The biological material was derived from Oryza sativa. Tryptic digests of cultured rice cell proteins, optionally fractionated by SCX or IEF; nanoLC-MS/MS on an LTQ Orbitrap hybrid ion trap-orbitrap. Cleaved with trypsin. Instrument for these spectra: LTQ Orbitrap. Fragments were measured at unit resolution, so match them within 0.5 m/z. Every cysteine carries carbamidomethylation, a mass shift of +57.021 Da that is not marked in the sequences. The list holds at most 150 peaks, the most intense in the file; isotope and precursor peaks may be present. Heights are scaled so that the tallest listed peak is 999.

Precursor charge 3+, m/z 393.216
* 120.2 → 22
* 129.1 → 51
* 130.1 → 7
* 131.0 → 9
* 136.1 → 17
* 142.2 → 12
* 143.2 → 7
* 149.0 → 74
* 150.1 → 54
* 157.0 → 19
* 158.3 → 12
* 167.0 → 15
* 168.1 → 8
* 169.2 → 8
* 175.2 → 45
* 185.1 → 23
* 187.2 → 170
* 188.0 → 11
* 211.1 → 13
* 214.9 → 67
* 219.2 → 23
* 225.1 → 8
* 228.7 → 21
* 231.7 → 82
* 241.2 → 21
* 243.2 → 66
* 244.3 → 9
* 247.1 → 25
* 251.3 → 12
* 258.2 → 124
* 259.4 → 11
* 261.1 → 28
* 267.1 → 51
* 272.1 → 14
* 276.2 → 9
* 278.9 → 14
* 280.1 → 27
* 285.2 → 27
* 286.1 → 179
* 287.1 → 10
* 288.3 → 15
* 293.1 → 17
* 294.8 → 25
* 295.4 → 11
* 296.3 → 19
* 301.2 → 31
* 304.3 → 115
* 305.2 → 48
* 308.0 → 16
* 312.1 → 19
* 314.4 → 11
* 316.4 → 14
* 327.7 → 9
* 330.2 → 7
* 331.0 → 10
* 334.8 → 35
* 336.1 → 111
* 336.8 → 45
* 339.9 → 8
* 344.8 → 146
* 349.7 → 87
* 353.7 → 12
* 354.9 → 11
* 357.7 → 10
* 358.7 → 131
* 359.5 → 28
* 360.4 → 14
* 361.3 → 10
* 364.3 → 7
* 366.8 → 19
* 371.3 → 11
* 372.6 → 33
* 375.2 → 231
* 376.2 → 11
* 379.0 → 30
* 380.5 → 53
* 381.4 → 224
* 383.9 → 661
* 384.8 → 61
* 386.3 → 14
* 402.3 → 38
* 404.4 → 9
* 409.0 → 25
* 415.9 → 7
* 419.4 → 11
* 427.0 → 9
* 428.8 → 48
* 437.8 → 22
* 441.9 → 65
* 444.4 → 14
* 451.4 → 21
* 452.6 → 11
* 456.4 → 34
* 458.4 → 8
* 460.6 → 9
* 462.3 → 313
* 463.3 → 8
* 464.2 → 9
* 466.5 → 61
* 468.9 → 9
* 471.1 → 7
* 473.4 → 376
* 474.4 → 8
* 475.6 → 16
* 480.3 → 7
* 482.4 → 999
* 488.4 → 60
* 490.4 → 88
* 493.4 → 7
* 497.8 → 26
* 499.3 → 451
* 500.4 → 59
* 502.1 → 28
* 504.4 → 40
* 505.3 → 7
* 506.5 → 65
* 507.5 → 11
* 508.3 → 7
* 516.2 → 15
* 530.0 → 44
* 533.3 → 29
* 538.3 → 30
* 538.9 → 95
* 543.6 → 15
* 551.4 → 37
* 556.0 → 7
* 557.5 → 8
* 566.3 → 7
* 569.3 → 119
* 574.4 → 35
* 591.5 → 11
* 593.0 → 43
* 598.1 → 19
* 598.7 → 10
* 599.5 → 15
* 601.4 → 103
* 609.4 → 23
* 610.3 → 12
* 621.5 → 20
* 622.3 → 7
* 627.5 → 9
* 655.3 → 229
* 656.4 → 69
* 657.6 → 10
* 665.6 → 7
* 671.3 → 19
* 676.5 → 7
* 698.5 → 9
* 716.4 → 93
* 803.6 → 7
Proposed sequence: TIRPTFSAER (0.99)
Mods: none
Formula: C51H84N16O16
Intensity explained: 39%
Cleavages seen: 7 of 9
Ions assigned: 175.2 (y1 +R), 304.3 (y2 +E), 375.2 (y3 +A), 462.3 (y4 +S), 231.7 (y4^2), 609.4 (y5 +F), 482.4 (y8^2 +RPT), 538.9 (y9^2 +I), 569.3 (b5), 716.4 (b6 +F), 358.7 (b6^2), 286.1 (y2-H2O), 473.4 (y8-H2O^2), 349.7 (b6-H2O^2), 187.2 (a2), 120.2 (immonium F), 376.2 (y3 13C), 463.3 (y4 13C)